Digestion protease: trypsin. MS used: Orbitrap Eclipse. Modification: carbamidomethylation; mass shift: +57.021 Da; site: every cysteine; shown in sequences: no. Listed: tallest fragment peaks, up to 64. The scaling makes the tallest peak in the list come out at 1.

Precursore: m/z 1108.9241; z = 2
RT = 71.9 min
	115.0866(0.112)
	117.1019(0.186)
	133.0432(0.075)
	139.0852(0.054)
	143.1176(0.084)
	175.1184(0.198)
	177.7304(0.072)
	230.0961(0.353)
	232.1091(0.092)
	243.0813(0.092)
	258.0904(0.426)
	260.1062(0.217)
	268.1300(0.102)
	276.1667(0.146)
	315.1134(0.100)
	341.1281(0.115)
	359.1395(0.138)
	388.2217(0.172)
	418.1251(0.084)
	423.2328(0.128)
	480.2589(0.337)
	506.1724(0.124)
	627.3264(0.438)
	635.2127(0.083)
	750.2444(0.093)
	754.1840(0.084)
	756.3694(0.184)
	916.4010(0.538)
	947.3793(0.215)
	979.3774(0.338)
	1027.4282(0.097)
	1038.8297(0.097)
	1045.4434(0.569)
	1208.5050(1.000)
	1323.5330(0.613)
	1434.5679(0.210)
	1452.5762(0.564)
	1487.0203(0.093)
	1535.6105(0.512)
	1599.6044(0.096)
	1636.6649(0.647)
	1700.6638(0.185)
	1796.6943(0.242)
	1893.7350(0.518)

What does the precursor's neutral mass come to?
2215.834 Da. Working: subtract the proton mass 1.00728 from the m/z, then multiply by 2.

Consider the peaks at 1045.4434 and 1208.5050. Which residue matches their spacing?
The gap comes to 163.0616. The residue that fits is tyrosine (Y), residue mass 163.0633.

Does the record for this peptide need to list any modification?
The answer is yes: oxidation on M6.

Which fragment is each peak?
Imm-C(cam) at 133.0432; y1 at 175.1184; internal-CP-28 at 230.0961; a2 at 232.1091; internal-CP at 258.0904; b2 at 260.1062; y2 at 276.1667; internal-PCT-18 at 341.1281; internal-PCT at 359.1395; internal-CPC at 418.1251; y3 at 423.2328; y4 at 480.2589; internal-PCTM[Oxidation] at 506.1724; y5 at 627.3264; internal-PCTM[Oxidation]E at 635.2127; internal-PCTM[Oxidation]ED at 750.2444; y6 at 756.3694; y7 at 916.4010; y15-64^2+ at 947.3793; y15^2+ at 979.3774; y8-18 at 1027.4282; y8 at 1045.4434; y9 at 1208.5050; y10 at 1323.5330; y11-18 at 1434.5679; y11 at 1452.5762; y12-64 at 1535.6105; y12 at 1599.6044; y13-64 at 1636.6649; y13 at 1700.6638; y14-64 at 1796.6943; y15-64 at 1893.7350

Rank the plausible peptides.
VCPCTM[Oxidation]EDYECEFGFTR
Probability: 0.99